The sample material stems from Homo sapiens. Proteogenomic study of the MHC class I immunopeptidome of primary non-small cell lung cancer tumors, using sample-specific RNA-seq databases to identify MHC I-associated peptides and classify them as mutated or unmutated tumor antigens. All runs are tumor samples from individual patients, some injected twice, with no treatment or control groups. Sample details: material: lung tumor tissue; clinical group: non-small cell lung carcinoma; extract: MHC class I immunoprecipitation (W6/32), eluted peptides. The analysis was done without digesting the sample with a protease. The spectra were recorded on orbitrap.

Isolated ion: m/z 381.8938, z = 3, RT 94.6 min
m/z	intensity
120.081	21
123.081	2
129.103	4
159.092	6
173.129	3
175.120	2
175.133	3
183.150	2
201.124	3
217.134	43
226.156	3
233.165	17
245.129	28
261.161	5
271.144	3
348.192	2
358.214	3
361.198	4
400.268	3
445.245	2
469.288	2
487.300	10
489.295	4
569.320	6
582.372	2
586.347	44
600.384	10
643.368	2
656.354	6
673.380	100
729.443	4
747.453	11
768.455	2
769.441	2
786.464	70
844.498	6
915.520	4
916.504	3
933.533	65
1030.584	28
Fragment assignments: 361.198 = y2 +RW | 489.295 = y3 +K | 586.347 = y4 +P | 673.380 = y5 +S | 786.464 = y6 +I | 933.533 = y7 +F | 1030.584 = y8 +P | 358.214 = b3 +IPF | 569.320 = y4-NH3 | 656.354 = y5-NH3 | 768.455 = y6-H2O | 769.441 = y6-NH3 | 915.520 = y7-H2O | 916.504 = y7-NH3 | 183.150 = a2 | 173.129 = internal IS-CO | 201.124 = internal IS | 217.134 = internal PF-CO | 226.156 = internal PK | 233.165 = internal FI-CO | 245.129 = internal PF | 261.161 = internal FI | 348.192 = internal FIS | 445.245 = internal PFIS | 469.288 = internal SPKR | 120.081 = imm F | 159.092 = imm W
Top candidate: IPFISPKRW
Probability correct: 0.99
Mods: none; Theoretical neutral mass: 1142.6600 Da; Explained intensity: 89%; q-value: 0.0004; Protein: B-cell receptor-associated protein 31 (BCAP31, P51572); Residues: 24-32; Observed mass: 1142.660 Da; Stretches of unproven order: R8-W9